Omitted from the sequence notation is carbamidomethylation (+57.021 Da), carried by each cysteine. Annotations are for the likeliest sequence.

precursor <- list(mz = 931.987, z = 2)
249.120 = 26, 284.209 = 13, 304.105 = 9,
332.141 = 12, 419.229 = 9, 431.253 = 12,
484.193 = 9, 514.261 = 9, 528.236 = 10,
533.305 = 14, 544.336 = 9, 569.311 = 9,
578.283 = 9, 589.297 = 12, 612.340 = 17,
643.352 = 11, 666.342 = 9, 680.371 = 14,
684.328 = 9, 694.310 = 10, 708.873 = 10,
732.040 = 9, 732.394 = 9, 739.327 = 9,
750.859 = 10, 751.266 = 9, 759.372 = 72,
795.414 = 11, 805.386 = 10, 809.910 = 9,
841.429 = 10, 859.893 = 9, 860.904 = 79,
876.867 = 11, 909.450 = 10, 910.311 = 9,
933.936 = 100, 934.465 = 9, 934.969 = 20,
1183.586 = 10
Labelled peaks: 533.305 y4 | 680.371 y5 +F | 612.340 b5 | 419.229 b7^2 +PQ | 1183.586 b10 +MSQ
Match: EVNLRPQMSQFLCLK
Match confidence: 0.90
Other possibilities: none close
Formula: C81H135N23O23S2
Monoisotopic mass: 1861.9543 Da
Intensity explained: 10%
Cleavages seen: 4 of 14
Observed mass: 1861.959 Da
Order not fixed by the main ion series: E1-R5, P6-Q7, M8-Q10, L12-K15

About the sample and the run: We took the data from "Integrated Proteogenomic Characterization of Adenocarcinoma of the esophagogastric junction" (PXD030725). Source organism: Homo sapiens. Tissue ground under liquid nitrogen, lysed, TCA precipitated, trypsin digested; phosphopeptides enriched by IMAC; nanoElute reversed-phase gradient, timsTOF Pro in PASEF mode. Conditions of this sample: material: esophagogastric junction tissue. Proteins were proteolysed with trypsin.